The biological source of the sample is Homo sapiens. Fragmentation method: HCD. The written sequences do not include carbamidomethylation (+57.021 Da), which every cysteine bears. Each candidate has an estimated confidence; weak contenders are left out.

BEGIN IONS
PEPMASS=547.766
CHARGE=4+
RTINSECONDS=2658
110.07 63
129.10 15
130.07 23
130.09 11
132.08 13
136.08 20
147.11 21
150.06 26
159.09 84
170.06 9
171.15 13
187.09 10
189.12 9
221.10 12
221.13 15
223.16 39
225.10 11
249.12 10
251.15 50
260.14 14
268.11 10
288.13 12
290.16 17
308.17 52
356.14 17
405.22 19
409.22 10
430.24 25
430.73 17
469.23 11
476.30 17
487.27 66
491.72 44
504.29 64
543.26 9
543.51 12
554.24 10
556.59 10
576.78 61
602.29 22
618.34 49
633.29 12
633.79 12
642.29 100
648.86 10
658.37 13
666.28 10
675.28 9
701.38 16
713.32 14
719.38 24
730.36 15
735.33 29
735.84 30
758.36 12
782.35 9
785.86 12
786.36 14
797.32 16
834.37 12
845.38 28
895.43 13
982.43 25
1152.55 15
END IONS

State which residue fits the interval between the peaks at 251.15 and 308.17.
That is a gap of 57.02, so it matches glycine (G) (residue mass 57.02).

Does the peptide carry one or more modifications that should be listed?
Yes, report deamidation on N15.

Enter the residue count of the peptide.
19 residues long.

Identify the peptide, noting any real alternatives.
HIGPVNTWMGLHDQN(deam)GPWK - 99%

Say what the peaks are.
- 110.07: H immonium
- 129.10: y1-H2O
- 130.09: y1-NH3
- 147.11: y1
- 159.09: W immonium
- 223.16: a2
- 251.15: b2
- 260.14: int. TW-CO
- 288.13: int. TW
- 290.16: b3-H2O
- 308.17: b3
- 405.22: b4
- 476.30: a5
- 487.27: y4
- 491.72: y8^2
- 504.29: b5
- 543.26: prec-H2O^4
- 543.51: prec-NH3^4
- 576.78: y10^2
- 602.29: y5
- 618.34: b6
- 633.29: y11-H2O^2
- 633.79: y11-H2O^2 13C
- 642.29: y11^2
- 701.38: b7-H2O
- 713.32: y6-NH3
- 719.38: b7
- 730.36: y6
- 735.33: y12^2
- 735.84: y12^2 13C
- 785.86: y13^2
- 786.36: y13^2 13C
- 834.37: y14-NH3^2
- 845.38: y7
- 982.43: y8
- 1152.55: y10

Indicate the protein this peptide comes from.
Asialoglycoprotein receptor 1 (ASGR1, P07306), residues 204 to 222.

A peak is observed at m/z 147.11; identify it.
That's y1 at m/z 147.11, in other words the last residue (K), charge 1+.

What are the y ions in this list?
y1, y4, y5, y6, y7, y8, y10, y11, y12 and y13.

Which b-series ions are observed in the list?
b2, b3, b4, b5, b6 and b7.